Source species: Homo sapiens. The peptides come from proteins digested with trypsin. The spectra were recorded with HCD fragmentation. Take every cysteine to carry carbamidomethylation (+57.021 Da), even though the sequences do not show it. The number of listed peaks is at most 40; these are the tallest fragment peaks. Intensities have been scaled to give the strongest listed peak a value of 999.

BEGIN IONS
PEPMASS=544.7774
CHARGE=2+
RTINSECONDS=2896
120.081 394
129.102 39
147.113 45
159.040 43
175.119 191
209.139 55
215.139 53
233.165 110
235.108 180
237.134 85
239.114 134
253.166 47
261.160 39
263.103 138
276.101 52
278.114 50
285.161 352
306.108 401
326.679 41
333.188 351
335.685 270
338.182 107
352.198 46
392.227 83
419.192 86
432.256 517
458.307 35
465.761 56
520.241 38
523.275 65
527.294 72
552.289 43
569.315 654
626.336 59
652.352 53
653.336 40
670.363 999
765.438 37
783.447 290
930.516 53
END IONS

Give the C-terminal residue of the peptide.
Arginine [R].

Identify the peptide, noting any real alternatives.
[Carbamyl]-DFLTHVSAR
Chance of being right: 0.99

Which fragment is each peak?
{"y1": 175.119, "y3": 333.188, "y4": 432.256, "y5": 569.315, "y5++": 285.161, "y6": 670.363, "y6++": 335.685, "y7": 783.447, "y7++": 392.227, "y8": 930.516, "y8++": 465.761, "b1": 159.040, "b2": 306.108, "b3": 419.192, "b4": 520.241, "y5-NH3": 552.289, "y6-H2O": 652.352, "y6-NH3": 653.336, "y6-H2O++": 326.679, "y7-H2O": 765.438, "a2": 278.114, "internal HV-CO": 209.139, "internal LT": 215.139, "internal FL-CO": 233.165, "internal HV": 237.134, "internal TH": 239.114, "internal FL": 261.160, "internal THV": 338.182, "internal LTH": 352.198, "immonium F": 120.081}

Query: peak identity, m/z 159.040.
The ion at m/z 159.040 is b1, corresponding to the first residue (D), charge 1+.

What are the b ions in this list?
b1, b2, b3 and b4.

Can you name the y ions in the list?
y1, y3, y4, y5, y6, y7 and y8.

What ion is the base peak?
m/z 670.363: y6, the last 6 residues (THVSAR), charge 1+.